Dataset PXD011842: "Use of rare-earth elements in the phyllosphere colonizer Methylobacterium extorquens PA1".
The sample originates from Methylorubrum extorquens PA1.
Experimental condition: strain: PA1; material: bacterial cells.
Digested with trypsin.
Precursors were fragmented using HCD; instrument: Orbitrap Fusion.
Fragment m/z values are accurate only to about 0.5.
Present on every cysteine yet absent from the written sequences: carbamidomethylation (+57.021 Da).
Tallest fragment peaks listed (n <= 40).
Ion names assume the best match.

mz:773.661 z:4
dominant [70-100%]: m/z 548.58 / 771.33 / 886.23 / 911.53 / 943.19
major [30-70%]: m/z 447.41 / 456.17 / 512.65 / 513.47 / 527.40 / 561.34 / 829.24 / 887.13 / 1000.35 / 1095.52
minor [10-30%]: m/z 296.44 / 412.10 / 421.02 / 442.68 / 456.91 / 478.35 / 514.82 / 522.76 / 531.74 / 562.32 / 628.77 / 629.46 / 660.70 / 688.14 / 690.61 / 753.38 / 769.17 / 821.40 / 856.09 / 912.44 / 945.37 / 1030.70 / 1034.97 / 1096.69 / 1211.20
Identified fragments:
- y(5), 561.34
- y(15)++, 771.33
- y(15)+++, 514.82
- y(16)++ +D, 829.24
- y(17)++ +N, 886.23
- y(18)+++ +L, 628.77
- y(20)++ +AL, 1034.97
- y(25)+++, 856.09
- b(5), 527.40
- b(7) +PE, 753.38
- b(8)++ +S, 421.02
- b(9) +A, 911.53
- b(9)++, 456.17
- b(11) +LA, 1095.52
- b(11)++, 548.58
- precursor-H2O++++, 769.17
- y(5) isotope, 562.32
- b(9) isotope, 912.44
- b(11) isotope, 1096.69
Peptide: RGISLPESALALLNDPANETPKAGDPAFAR
Posterior probability: 90%
PTMs: none; Matched intensity: 55%; Bond coverage: 11 of 29; Residues whose order the peaks leave open: R1-L5, P6-E7, P16-D25, P26-R30